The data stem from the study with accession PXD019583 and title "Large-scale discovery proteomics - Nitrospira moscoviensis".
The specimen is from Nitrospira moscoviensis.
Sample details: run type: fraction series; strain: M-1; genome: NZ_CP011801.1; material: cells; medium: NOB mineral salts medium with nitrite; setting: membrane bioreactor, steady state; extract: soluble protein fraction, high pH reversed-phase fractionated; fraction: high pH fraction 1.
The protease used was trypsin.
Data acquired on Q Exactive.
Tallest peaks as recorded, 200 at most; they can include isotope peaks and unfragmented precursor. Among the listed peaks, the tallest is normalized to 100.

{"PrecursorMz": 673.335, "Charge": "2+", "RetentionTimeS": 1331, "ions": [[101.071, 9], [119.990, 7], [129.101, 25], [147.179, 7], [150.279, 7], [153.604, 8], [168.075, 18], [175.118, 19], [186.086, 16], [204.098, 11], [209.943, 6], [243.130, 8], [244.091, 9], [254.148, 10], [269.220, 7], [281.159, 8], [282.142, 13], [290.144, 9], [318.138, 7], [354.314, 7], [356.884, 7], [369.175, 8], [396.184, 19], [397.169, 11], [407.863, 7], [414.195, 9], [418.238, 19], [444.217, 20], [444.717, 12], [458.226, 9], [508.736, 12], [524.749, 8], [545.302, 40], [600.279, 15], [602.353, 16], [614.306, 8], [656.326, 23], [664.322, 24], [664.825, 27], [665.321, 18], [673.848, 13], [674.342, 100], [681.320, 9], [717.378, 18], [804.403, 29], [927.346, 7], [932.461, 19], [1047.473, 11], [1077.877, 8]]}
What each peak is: [(804.403, "y7"), (664.825, "precursor-NH3(2+)"), (129.101, "y1-H2O"), (664.322, "precursor-H2O(2+)"), (418.238, "y3"), (396.184, "b4-H2O"), (932.461, "y8"), (665.321, "precursor-NH3(2+) 13C"), (168.075, "b2-H2O"), (717.378, "y6"), (602.353, "y5"), (186.086, "b2"), (600.279, "b11(2+)"), (282.142, "b3-NH3"), (397.169, "b4-NH3"), (458.226, "y8-NH3(2+)"), (101.071, "a1"), (414.195, "b4"), (244.091, "internal DQ"), (281.159, "b3-H2O")]
First choice: QGLDQSDAIRDK - 0.99
Share of listed intensity explained: 45%; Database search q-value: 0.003; Species: Nitrospira moscoviensis; Observed mass: 1344.655 Da; Order taken from the database: Q1-G2, L3-D4, A8-I9, R10-D11